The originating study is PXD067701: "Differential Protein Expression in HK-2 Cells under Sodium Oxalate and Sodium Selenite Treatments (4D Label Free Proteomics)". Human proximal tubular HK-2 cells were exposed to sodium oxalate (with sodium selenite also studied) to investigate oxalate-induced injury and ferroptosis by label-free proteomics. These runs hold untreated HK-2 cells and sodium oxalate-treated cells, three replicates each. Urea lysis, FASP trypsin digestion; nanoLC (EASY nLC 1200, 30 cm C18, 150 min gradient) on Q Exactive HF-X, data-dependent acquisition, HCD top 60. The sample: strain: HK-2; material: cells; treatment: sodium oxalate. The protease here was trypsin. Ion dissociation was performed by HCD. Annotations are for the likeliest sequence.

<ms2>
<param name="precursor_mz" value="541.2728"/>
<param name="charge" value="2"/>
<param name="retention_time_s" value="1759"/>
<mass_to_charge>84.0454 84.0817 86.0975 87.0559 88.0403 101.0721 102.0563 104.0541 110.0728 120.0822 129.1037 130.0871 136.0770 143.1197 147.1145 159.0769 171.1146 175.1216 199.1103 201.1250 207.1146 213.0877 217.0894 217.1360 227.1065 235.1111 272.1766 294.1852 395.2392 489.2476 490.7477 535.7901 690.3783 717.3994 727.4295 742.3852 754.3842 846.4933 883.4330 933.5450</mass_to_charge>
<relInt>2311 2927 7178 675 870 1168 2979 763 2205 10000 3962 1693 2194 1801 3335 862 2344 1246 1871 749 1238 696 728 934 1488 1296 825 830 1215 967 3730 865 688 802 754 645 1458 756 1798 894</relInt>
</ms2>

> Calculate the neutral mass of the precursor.
That works out to 1080.531 Da: (m/z − 1.00728) × 2.

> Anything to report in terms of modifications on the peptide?
No reportable modification.

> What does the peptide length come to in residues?
Number of residues: 9.

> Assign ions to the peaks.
{"147.1145": "y1 +K", "294.1852": "y2 +F", "754.3842": "y6", "883.4330": "y7 +E", "490.7477": "y8^2 +P", "199.1103": "b2 +TP", "129.1037": "y1-18", "130.0871": "y1-17", "171.1146": "a2", "84.0454": "imm(E-18)", "84.0817": "imm(K-17)", "102.0563": "imm(E)", "104.0541": "imm(M)", "120.0822": "imm(F)"}

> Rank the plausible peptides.
TPEEMVTFK
Estimated confidence: 0.99

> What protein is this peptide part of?
U4/U6.U5 tri-snRNP-associated protein 1 (SART1, O43290), residues 392 to 400.

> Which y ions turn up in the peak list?
y1, y2, y6, y7 and y8.

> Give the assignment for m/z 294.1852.
Ion y2 is the peak at m/z 294.1852: the last 2 residues (FK), charge 1+.